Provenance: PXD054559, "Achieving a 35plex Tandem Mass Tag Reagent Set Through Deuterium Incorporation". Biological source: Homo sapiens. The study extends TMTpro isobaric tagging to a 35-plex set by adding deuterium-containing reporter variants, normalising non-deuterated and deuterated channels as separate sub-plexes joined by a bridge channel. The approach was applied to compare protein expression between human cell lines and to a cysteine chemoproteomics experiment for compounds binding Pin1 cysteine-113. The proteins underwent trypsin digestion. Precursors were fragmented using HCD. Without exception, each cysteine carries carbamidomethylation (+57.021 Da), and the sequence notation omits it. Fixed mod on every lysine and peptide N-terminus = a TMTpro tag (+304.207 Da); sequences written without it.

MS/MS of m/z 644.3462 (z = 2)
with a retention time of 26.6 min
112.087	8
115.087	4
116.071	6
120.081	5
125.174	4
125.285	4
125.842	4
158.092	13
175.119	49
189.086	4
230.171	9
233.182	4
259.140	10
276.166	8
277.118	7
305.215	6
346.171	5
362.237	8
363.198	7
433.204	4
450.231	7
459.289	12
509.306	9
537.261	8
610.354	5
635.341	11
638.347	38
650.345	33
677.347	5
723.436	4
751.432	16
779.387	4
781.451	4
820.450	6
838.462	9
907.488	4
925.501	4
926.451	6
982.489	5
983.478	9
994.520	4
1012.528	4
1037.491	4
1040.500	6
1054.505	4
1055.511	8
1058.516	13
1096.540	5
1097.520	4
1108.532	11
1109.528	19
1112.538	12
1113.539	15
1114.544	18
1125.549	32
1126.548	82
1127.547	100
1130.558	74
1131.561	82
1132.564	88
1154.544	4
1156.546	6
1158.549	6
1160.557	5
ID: GFELSSSTR, probability 0.99
Modifications: only the fixed ones
Calculated monoisotopic mass: 1286.6791 Da
Precursor mass error: -1.0 ppm
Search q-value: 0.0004
Source protein: Phosphatidylinositol 4-phosphate 3-kinase C2 domain-containing subunit alpha (PIK3C2A, O00443)
Location: 54-62
Species: Homo sapiens
Measured neutral mass: 1286.678 Da
Stretches of unproven order: none
Peak identities:
175.119,y1 +R
276.166,y2 +T
363.198,y3 +S
450.231,y4 +S
537.261,y5 +S
650.345,y6 +L
779.387,y7 +E
926.451,y8 +F
362.237,b1 +G
509.306,b2 +F
638.347,b3 +E
751.432,b4 +L
838.462,b5 +S
925.501,b6 +S
1012.528,b7 +S
158.092,y1-NH3
259.140,y2-NH3
346.171,y3-NH3
433.204,y4-NH3
820.450,b5-H2O
907.488,b6-H2O
994.520,b7-H2O
610.354,a3
723.436,a4
635.341,p-H2O++
112.087,R-NH3 immonium
120.081,F immonium
305.215,cleaved tag